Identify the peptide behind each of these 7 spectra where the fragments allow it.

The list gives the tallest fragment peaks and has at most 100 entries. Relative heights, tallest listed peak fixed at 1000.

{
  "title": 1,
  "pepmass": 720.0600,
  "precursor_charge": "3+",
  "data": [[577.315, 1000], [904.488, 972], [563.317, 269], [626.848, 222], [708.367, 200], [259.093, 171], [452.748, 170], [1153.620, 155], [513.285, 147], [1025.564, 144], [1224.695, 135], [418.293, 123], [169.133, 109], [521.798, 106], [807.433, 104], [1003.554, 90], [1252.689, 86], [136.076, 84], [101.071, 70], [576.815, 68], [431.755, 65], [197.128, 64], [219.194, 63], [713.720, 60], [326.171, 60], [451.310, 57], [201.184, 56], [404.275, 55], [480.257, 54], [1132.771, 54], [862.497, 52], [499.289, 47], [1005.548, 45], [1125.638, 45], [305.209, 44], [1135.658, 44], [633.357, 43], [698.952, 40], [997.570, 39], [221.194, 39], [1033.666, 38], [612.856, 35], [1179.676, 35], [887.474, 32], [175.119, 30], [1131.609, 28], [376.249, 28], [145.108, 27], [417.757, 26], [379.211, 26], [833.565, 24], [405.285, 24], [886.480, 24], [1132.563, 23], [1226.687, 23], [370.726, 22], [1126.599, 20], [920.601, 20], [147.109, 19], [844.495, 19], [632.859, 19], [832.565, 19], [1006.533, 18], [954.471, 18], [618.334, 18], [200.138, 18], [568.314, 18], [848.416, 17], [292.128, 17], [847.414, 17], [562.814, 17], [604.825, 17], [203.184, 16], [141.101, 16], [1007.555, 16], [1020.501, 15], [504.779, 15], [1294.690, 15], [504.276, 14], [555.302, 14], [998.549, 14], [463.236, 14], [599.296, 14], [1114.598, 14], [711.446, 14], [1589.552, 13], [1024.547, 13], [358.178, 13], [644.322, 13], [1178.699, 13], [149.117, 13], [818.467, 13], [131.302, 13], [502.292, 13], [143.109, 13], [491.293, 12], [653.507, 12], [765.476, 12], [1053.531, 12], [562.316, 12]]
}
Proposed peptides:
- [iTRAQ8plex]-RVGGSTYQVPVEVTGFR with an M+2 precursor [99%]
Fragment annotation: 577.32 b8^2, 904.49 y8, 626.85 b9^2, 708.37 y6, 452.75 y8^2, 1153.62 b8, 513.29 b7^2, 1025.56 b7, 1224.70 a9, 169.13 internal-VP-28, 807.43 y7, 1003.55 y9, 1252.69 b9, 136.08 Imm-Y, 101.07 Imm-Q, 431.76 b6^2, 197.13 internal-VP, 713.72 prec-17^3, 326.17 internal-PVE, 480.26 y4, 862.50 b6, 305.21 intact tag, 997.57 a7, 175.12 y1, 1131.61 y10, 379.21 y3, 886.48 y8-18, 844.50 b6-18, 618.33 b9-17^2, 568.31 b8-18^2, 292.13 internal-YQ, 1007.56 b7-18, 504.78 b7-17^2, 1294.69 y11, 504.28 b7-18^2, 463.24 y4-17, 1114.60 y10-17

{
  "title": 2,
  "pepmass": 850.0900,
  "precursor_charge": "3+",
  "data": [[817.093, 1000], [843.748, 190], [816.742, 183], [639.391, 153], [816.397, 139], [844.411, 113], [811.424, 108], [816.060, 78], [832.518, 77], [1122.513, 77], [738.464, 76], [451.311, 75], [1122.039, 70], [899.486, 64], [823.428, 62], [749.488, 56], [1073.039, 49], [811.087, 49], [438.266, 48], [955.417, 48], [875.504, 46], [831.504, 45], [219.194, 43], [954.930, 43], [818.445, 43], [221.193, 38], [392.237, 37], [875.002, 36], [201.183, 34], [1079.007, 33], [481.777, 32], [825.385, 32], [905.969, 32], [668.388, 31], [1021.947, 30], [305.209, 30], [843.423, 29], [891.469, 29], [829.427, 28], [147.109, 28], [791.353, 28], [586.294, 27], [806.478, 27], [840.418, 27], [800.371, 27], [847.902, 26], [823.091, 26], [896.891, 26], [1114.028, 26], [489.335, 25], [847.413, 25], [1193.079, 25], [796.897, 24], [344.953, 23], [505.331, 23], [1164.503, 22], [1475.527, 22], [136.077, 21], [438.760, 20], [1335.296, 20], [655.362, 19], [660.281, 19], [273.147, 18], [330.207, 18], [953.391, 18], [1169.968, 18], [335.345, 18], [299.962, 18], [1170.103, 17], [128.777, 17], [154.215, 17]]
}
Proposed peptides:
- [iTRAQ8plex]-SLYS[Phospho]AESFASSASHVSTK[iTRAQ8plex] with an M+1 precursor [40%]
- [iTRAQ8plex]-SLYSAES[Phospho]FASSASHVSTK[iTRAQ8plex] with an M+1 precursor [25%]
- [iTRAQ8plex]-SLY[Phospho]SAESFASSASHVSTK[iTRAQ8plex] with an M+1 precursor [5%]
- [iTRAQ8plex]-SLYSAESFAS[Phospho]SASHVSTK[iTRAQ8plex] with an M+1 precursor [5%]
These differ only in where the modification sits.
Fragment annotation for the leading candidate: 817.09 prec-98^3, 843.75 prec-18^3, 639.39 y3, 1122.51 b7, 738.46 y4, 451.31 y1, 438.27 y5^2, 875.50 y5, 954.93 b15^2, 392.24 b1, 481.78 y6^2, 668.39 b3, 1021.95 y16^2, 305.21 intact tag, 891.47 y15-98^2, 505.33 b2, 136.08 Imm-Y

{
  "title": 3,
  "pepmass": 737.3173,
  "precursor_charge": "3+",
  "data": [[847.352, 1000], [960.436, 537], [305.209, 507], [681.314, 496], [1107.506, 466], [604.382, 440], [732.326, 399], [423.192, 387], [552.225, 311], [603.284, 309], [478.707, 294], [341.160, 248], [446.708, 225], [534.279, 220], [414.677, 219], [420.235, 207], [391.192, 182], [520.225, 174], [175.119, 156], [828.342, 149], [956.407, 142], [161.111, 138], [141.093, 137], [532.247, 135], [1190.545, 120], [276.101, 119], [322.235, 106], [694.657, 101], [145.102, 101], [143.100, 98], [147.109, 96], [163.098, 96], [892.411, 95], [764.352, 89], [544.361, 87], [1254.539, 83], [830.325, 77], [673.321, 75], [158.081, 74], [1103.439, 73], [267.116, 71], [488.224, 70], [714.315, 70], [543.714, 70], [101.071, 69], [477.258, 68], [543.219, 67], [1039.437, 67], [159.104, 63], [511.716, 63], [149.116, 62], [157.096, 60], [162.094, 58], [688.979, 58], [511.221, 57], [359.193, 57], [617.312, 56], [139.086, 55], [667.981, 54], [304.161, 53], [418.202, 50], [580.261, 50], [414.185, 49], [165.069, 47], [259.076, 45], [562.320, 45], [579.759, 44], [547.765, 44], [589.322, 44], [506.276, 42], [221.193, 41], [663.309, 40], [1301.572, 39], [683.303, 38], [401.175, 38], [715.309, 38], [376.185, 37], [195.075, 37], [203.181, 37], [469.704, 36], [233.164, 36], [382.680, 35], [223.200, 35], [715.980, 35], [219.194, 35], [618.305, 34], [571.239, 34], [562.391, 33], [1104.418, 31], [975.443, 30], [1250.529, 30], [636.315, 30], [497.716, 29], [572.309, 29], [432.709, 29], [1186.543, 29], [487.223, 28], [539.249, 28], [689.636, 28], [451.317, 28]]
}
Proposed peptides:
- [iTRAQ8plex]-DGGMM[Dioxidation]QM[Oxidation]FLDEANNER [50%]
- [iTRAQ8plex]-DGGM[Dioxidation]MQM[Oxidation]FLDEANNER [40%]
These differ only in where the modification sits.
Fragment annotation for the leading candidate: 847.35 y7, 960.44 y8, 1107.51 y9, 732.33 y6, 603.28 y5, 534.28 b3, 420.24 b1, 175.12 y1, 828.34 b5, 956.41 b6, 532.25 y4, 1190.55 y10-64, 1254.54 y10, 830.33 y7-17, 1103.44 b7, 714.32 y6-18, 101.07 Imm-Q, 477.26 b2, 304.16 y2, 418.20 y3, 401.18 y3-17, 715.31 y6-17, 376.19 internal-FLD, 1250.53 b8

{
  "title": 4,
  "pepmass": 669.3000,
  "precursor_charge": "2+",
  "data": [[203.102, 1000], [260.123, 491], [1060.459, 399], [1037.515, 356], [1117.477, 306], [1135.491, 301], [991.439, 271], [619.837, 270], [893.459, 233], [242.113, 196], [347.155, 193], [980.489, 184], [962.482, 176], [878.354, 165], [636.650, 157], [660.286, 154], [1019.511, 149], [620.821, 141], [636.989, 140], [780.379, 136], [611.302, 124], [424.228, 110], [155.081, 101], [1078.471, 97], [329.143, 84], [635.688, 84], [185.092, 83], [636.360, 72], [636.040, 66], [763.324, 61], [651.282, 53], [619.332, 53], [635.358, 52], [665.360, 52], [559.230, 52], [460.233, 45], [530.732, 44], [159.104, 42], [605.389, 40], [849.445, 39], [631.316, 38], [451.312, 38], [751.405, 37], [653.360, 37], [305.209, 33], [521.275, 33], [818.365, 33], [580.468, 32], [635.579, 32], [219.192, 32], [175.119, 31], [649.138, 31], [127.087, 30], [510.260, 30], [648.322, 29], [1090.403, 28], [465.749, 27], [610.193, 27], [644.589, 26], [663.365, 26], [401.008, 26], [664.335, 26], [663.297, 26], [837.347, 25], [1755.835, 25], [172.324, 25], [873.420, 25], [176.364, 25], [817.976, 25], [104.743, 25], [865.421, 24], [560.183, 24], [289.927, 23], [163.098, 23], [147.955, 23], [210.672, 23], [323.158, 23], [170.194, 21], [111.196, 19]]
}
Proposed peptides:
- [iTRAQ8plex]-GS[Phospho]AYDLSGPS [99%]
Fragment annotation: 203.10 y2, 260.12 y3, 1060.46 b7-18, 1037.52 b8-98, 1117.48 b8-18, 1135.49 b8, 991.44 b6, 893.46 b6-98, 242.11 y3-18, 347.16 y4, 980.49 b7-98, 878.35 b5, 660.29 prec-18^2, 780.38 b5-98, 155.08 internal-GP, 1078.47 b7, 329.14 y4-18, 185.09 y2-18, 763.32 b4, 665.36 b4-98, 460.23 y5, 305.21 intact tag, 127.09 internal-GP-28

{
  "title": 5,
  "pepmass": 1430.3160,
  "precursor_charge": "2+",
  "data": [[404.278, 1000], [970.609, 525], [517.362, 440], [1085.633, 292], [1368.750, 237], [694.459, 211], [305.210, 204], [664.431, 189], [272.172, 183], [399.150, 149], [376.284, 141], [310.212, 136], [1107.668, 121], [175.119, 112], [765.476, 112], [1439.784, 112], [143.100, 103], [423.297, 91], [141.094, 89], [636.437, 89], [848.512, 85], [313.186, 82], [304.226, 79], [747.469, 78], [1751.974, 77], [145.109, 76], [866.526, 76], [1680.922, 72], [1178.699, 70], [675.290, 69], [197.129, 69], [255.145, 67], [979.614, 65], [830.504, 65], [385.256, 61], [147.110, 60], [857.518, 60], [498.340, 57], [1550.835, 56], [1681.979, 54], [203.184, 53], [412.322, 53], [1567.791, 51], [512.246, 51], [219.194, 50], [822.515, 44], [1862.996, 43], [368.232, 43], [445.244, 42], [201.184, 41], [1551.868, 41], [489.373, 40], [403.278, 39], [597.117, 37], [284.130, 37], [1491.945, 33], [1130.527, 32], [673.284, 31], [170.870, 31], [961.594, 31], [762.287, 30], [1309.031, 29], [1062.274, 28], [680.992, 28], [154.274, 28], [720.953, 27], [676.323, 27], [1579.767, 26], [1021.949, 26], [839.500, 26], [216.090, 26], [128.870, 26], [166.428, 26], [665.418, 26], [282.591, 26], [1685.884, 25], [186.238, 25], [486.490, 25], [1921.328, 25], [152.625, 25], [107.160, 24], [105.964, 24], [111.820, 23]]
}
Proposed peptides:
- [iTRAQ8plex]-VLFTTLQALQAPADDLYPVLLPR with an M+1 precursor [99%]
Fragment annotation: 404.28 b1, 970.61 y8, 517.36 b2, 1085.63 y9, 1368.75 y12, 694.46 y6, 305.21 intact tag, 664.43 b3, 272.17 y2, 399.15 internal-PADD, 376.28 a1, 310.21 internal-PVL, 1107.67 b7, 175.12 y1, 765.48 b4, 1439.78 y13, 423.30 internal-PVLL, 636.44 a3, 848.51 b5-18, 313.19 internal-LQA, 747.47 b4-18, 1751.97 y16, 866.53 b5, 1680.92 y15, 1178.70 b8, 197.13 internal-PV, 255.15 y2-17, 979.61 b6, 385.26 y3, 857.52 y7, 498.34 y4, 1550.84 y14-17, 1863.00 y17-17, 368.23 y3-17, 489.37 a2, 961.59 b6-18

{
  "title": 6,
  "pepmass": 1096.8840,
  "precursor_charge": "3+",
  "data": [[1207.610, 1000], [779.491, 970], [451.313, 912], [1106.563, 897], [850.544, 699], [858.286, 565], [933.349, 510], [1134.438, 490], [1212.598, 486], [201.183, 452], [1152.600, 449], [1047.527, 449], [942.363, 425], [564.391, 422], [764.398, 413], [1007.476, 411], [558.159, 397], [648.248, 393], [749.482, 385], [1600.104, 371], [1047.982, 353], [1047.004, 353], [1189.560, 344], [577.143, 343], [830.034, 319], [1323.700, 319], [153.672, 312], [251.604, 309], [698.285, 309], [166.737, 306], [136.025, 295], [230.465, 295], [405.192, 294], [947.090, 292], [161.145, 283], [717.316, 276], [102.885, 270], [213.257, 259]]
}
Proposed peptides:
- [iTRAQ8plex]-TATADEGGVTPETETGSVYS[Phospho]VAGGTIK[iTRAQ8plex] with an M+2 precursor [40%]
- [iTRAQ8plex]-TATADEGGVTPETETGSVY[Phospho]SVAGGTIK[iTRAQ8plex] with an M+2 precursor [25%]
- [iTRAQ8plex]-TATADEGGVTPETETGS[Phospho]VYSVAGGTIK[iTRAQ8plex] with an M+2 precursor [15%]
- [iTRAQ8plex]-TATADEGGVTPET[Phospho]ETGSVYSVAGGTIK[iTRAQ8plex] with an M+2 precursor [5%]
These differ only in where the modification sits.
Fragment annotation for the leading candidate: 1207.61 b10, 779.49 y5, 451.31 y1, 1106.56 b9, 850.54 y6, 564.39 y2, 764.40 b5, 1007.48 b8

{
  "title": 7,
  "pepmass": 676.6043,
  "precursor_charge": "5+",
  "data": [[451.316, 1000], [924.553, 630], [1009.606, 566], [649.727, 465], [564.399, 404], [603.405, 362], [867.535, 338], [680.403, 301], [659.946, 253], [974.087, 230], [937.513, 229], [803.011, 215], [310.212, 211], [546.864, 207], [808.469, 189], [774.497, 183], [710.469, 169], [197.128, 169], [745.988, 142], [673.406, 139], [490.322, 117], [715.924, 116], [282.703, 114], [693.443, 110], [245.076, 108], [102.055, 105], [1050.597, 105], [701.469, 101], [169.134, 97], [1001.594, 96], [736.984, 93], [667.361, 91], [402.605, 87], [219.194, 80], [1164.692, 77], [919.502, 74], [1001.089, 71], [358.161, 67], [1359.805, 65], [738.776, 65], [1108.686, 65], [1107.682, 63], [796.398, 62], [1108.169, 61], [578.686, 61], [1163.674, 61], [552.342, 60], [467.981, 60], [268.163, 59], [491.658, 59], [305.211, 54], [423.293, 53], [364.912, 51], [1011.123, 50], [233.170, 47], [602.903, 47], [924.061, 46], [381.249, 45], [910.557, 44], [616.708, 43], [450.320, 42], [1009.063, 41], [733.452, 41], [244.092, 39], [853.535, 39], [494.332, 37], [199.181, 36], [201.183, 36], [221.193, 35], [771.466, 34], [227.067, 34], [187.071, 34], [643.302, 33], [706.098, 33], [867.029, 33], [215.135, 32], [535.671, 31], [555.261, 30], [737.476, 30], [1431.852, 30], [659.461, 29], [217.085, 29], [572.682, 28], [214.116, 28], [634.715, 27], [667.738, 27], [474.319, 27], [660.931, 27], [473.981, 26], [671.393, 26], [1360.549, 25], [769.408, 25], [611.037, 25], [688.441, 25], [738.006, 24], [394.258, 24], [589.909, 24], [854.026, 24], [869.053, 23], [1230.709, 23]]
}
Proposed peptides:
- [iTRAQ8plex]-IK[iTRAQ8plex]ELIITAGGENVAPVLIEDELK[iTRAQ8plex] with an M+2 precursor [99%]
Fragment annotation: 451.32 y1, 924.55 b12^2, 1009.61 b14^2, 564.40 y2, 603.41 b5^2, 867.54 b11^2, 680.40 y9^2, 659.95 b6^2, 974.09 b13^2, 937.51 y5, 803.01 b10^2, 310.21 internal-PVL, 546.86 b4^2, 808.47 y4, 774.50 b9^2, 710.47 b7^2, 197.13 internal-PV, 745.99 b8^2, 490.32 b3^2, 715.92 y10^2, 282.70 y2^2, 693.44 y3, 245.08 internal-ED, 102.06 Imm-E, 1050.60 y6, 701.47 b7-18^2, 169.13 internal-PV-28, 1001.59 b14-17^2 isotope, 736.98 b8-18^2, 667.36 internal-PVLIED, 919.50 y5-18, 1001.09 b14-17^2, 358.16 internal-IED, 1359.81 y9, 1163.67 y7, 268.16 internal-VAP, 305.21 intact tag, 423.29 internal-PVLI, 381.25 internal-APVL, 244.09 internal-EN, 227.07 internal-ED-18, 187.07 internal-GE, 737.48 b8-17^2, 214.12 internal-NV, 671.39 y9-18^2

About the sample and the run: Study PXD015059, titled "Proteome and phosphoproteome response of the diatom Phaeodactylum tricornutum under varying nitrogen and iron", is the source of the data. This sample is of Phaeodactylum tricornutum origin. Proteins were digested with trypsin. Instrument for these spectra: LTQ Orbitrap Velos.